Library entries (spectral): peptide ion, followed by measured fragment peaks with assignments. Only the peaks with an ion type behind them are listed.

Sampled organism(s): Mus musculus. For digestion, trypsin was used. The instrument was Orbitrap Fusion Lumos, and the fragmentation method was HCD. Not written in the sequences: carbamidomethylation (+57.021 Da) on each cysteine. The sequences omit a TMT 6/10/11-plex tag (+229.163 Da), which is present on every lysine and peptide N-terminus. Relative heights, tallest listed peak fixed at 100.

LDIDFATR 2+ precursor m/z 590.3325
[120.081 10.7] [imm F]
[157.108 2.0] [y1-H2O]
[158.092 9.1] [y1-NH3]
[173.092 3.5] [int AT]
[175.119 36.9] [y1]
[201.123 3.8] [int DI-CO]
[219.113 4.0] [int FA]
[229.118 4.4] [int DI]
[230.170 52.6] [whole tag]
[259.140 14.5] [y2-NH3]
[276.167 7.9] [y2]
[315.259 10.8] [a1]
[320.160 2.7] [int FAT]
[330.177 5.8] [y3-NH3]
[334.139 2.3] [int DFA]
[343.254 14.7] [b1]
[344.144 3.9] [int DID]
[347.203 4.8] [y3]
[458.281 43.8] [b2]
[476.261 2.3] [y4-H2O]
[477.245 4.2] [y4-NH3]
[494.272 84.4] [y4]
[543.370 2.6] [a3]
[571.365 9.3] [b3]
[581.325 4.0] [prec-H2O++]
[592.272 2.7] [y5-NH3]
[609.298 5.2] [y5]
[686.391 100.0] [b4]
[722.382 39.7] [y6]
[805.465 9.1] [a5]
[820.383 4.4] [y7-NH3]
[833.459 28.2] [b5]
[837.409 13.4] [y7]
[876.501 4.0] [a6]
[904.496 15.9] [b6]
[987.529 2.4] [b7-H2O]
Match confidence: 0.99

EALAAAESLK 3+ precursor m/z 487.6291
[102.055 2.0] [imm E]
[143.082 2.0] [int AA]
[173.092 3.9] [int AE-CO]
[173.129 7.1] [int SL-CO]
[199.071 3.6] [int ES-H2O]
[201.087 6.8] [int AE]
[201.123 1.6] [int SL]
[217.082 1.1] [int ES]
[230.170 30.9] [whole tag]
[245.183 1.3] [y2++]
[272.124 1.3] [int AAE]
[331.218 5.2] [a1]
[359.213 13.4] [b1]
[359.249 1.6] [y1-NH3]
[376.276 91.1] [y1]
[402.255 5.2] [a2]
[430.250 28.0] [b2]
[489.360 33.8] [y2]
[515.339 8.7] [a3]
[543.334 51.5] [b3]
[558.380 2.7] [y3-H2O]
[576.391 41.1] [y3]
[586.375 6.4] [a4]
[614.371 100.0] [b4]
[657.414 5.5] [a5]
[685.408 73.7] [b5]
[687.425 8.9] [y4-H2O]
[705.434 13.4] [y4]
[728.448 1.9] [a6]
[756.445 22.0] [b6]
[776.473 4.9] [y5]
[857.488 1.2] [a7]
[885.486 4.2] [b7]
[954.508 5.4] [b8-H2O]
Match confidence: 0.99